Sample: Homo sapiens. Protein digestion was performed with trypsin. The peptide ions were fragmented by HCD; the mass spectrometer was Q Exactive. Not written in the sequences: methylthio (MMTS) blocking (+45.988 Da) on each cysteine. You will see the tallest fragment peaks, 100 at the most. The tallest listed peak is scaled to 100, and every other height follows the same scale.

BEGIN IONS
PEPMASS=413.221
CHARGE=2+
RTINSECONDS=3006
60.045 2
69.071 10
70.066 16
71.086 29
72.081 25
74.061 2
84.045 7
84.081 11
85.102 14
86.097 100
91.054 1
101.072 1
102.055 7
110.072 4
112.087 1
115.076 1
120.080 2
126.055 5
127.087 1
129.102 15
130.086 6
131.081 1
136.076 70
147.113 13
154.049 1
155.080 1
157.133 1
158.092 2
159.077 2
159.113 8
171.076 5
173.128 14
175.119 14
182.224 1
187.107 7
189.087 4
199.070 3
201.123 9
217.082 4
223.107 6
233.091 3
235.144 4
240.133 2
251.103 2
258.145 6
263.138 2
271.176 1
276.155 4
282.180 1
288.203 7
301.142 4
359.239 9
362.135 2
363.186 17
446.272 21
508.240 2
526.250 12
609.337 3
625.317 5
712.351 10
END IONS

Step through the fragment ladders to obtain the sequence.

The 2+ precursor at m/z 413.221 corresponds to a neutral mass of 824.427 Da.

Here is the y series, read from the C-terminus and starting from water plus a proton (19.018):
y1 147.113: +128.095 = K
y2 276.155: +129.042 = E
y3 363.186: +87.031 = S
y4 526.250: +163.064 = Y
y5 625.317: +99.067 = V
y6 712.351: +87.034 = S
Whole peptide (MH+) minus the last y ion: 113.08 = L/I

Answer: the peptide is ISVYSEK, with calculated mass 824.428 Da. Telling L from I takes more than these masses.

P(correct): 99%
Ions assigned:
m/z 60.05: imm S
m/z 72.08: imm V
m/z 84.05: imm E-H2O
m/z 84.08: imm K-NH3
m/z 86.10: imm L/I
m/z 102.06: imm E
m/z 129.10: y1-H2O
m/z 130.09: y1-NH3
m/z 136.08: imm Y
m/z 147.11: y1
m/z 159.11: internal SV-CO
m/z 173.13: a2
m/z 187.11: internal SV
m/z 189.09: internal SE-CO
m/z 199.07: internal SE-H2O
m/z 201.12: b2
m/z 217.08: internal SE
m/z 223.11: internal YS-CO
m/z 233.09: internal YS-H2O
m/z 235.14: internal VY-CO
m/z 251.10: internal YS
m/z 258.15: y2-H2O
m/z 263.14: internal VY
m/z 276.16: y2
m/z 282.18: b3-H2O
m/z 363.19: y3
m/z 508.24: y4-H2O
m/z 526.25: y4
m/z 625.32: y5
m/z 712.35: y6